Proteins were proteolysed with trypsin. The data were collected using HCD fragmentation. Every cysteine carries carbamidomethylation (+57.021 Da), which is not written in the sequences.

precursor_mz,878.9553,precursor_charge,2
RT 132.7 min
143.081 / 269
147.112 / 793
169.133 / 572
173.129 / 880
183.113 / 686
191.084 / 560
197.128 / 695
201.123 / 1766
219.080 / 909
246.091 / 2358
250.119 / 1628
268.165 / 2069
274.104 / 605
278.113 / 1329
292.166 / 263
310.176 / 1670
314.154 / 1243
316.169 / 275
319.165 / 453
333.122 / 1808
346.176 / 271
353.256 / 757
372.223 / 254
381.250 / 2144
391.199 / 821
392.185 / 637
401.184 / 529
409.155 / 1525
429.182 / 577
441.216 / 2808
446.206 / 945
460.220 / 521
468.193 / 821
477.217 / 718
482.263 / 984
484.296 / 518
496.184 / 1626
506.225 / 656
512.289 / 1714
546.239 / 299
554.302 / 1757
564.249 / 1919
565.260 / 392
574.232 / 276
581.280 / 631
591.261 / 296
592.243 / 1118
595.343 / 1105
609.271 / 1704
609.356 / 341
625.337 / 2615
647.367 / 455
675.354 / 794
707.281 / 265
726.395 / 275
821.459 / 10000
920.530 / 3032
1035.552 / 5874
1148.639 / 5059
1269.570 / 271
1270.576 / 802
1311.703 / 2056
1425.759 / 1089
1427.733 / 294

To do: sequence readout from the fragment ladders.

Neutral precursor mass: 1755.896 Da, from m/z 878.9553 at charge 2+.

With water plus a proton (19.018) as the starting point, the y ladder from the C-terminus reads:
y1 147.112: +128.094 = K
y2 310.176: +163.064 = Y
y3 441.216: +131.040 = M
y4 554.302: +113.086 = L/I
y5 625.337: +71.035 = A
y7 821.459: +196.122 = tentatively P + V, order unknown
y8 920.530: +99.071 = V
y9 1035.552: +115.022 = D
y10 1148.639: +113.087 = L/I
y11 1311.703: +163.064 = Y
Beyond the last y ion, up to the whole peptide (MH+): 445.20 = an open gap

b series | from N-terminus | start H+ (1.007):
b2 201.123: +200.116 = tentatively L/I + S, or T + V, order unknown
b4 446.206: +245.083 = tentatively M + N, order unknown
b5 609.271: +163.065 = Y

Putting the steps together: [200.116][245.083]YLDV[196.122]ALMYK. This is not a full sequence. L = Leu or Ile.

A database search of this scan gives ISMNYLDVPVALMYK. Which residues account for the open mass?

IS accounts for the 200.116 gap (calc. 200.116).
MN accounts for the 245.083 gap (calc. 245.083).
PV accounts for the 196.122 gap (calc. 196.121).
Peptide mass: 1755.894 Da (calculated).

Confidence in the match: very high, 99%
Identified fragments: [(147.112, "y1"), (169.133, "internal VP-CO"), (173.129, "a2"), (183.113, "b2-H2O"), (191.084, "internal SM-CO"), (197.128, "internal VP"), (201.123, "b2"), (219.080, "internal SM"), (246.091, "internal MN"), (250.119, "internal NY-CO"), (268.165, "internal PVA"), (278.113, "internal NY"), (292.166, "y2-H2O"), (310.176, "y2"), (314.154, "b3-H2O"), (316.169, "internal ALM"), (333.122, "internal SMN"), (381.250, "internal PVAL"), (391.199, "internal NYL"), (392.185, "internal YLD"), (409.155, "internal MNY"), (429.182, "b4-NH3"), (441.216, "y3"), (446.206, "b4"), (496.184, "internal SMNY"), (506.225, "internal NYLD"), (512.289, "internal PVALM"), (554.302, "y4"), (591.261, "b5-H2O"), (592.243, "b5-NH3"), (609.271, "b5"), (625.337, "y5"), (675.354, "internal PVALMY"), (821.459, "y7"), (920.530, "y8"), (1035.552, "y9"), (1148.639, "y10"), (1311.703, "y11")]